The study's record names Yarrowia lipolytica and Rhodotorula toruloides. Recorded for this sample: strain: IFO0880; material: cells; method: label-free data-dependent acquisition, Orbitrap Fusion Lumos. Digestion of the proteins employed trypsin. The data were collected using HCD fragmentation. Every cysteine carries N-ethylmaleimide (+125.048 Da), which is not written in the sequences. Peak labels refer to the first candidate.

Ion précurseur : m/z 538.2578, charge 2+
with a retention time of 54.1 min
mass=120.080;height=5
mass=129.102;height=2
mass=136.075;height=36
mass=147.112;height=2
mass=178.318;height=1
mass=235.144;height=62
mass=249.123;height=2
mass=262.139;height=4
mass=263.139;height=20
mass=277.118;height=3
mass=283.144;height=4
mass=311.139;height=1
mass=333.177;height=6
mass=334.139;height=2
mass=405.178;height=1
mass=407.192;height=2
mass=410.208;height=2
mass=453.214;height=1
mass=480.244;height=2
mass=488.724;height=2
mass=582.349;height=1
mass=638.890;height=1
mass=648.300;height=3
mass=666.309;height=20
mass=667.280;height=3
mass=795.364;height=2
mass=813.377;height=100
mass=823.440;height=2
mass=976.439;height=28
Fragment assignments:
y1: 147.112
y2: 262.139
y3: 333.177
y4: 480.244
y6: 666.309
y7: 813.377
y7^2: 407.192
y8: 976.439
y8^2: 488.724
b2: 263.139
b3: 410.208
y1-18: 129.102
y6-18: 648.300
y7-18: 795.364
a2: 235.144
int FE-28: 249.123
int FE: 277.118
int YF-28: 283.144
int YF: 311.139
int FEG: 334.139
int EGFA: 405.178
Imm-F: 120.080
Imm-Y: 136.075
Leading candidate: VYFEGFADK
Match confidence: 0.99
Could also be: nothing close
Modifications: none | Chemical formula: C52H70N10O15 | Calculated mass: 1074.5022 Da | Bond coverage: 7 of 8 | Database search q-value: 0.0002